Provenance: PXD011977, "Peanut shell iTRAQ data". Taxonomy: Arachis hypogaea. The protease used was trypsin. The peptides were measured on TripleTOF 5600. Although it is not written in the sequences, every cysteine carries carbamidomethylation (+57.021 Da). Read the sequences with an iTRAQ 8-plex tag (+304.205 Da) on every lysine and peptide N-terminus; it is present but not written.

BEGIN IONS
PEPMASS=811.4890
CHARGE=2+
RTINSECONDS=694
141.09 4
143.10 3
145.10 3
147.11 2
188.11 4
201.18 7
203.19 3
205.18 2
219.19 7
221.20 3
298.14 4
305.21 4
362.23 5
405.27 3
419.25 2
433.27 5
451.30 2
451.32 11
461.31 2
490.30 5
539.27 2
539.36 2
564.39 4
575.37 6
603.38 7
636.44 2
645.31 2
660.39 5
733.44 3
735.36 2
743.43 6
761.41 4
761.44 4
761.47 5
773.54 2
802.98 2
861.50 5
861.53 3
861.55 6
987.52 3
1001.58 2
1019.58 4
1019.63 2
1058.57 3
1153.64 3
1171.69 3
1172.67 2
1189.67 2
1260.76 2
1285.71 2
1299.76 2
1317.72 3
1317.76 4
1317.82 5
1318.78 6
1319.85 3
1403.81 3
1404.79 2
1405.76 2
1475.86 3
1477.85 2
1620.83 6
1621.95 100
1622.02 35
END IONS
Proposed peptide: GAGIGTPEAIK - firm
Mods: only the fixed ones
Molecular formula: C58[13C]14H124N18[15N]2O21
Calculated monoisotopic mass: 1620.9660 Da
Mass error: -1.6 ppm
Bond coverage: 8 of 10
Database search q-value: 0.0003
Neutral mass: 1620.963 Da
Residues the ladder does not order: P7-A9
Ions assigned: y1 (451.32), b4 (603.38), b6-H2O (743.43), b2 (433.27), b3 (490.30), b5 (660.39), b6 (761.44), intact tag (305.21), y5 (861.53), a2 (405.27), b9 (1058.57), y9-H2O (1171.69), b10-H2O (1153.64), parent-NH3++ (802.98), y9-NH3 (1172.67), y7-H2O (1001.58), y10 (1260.76)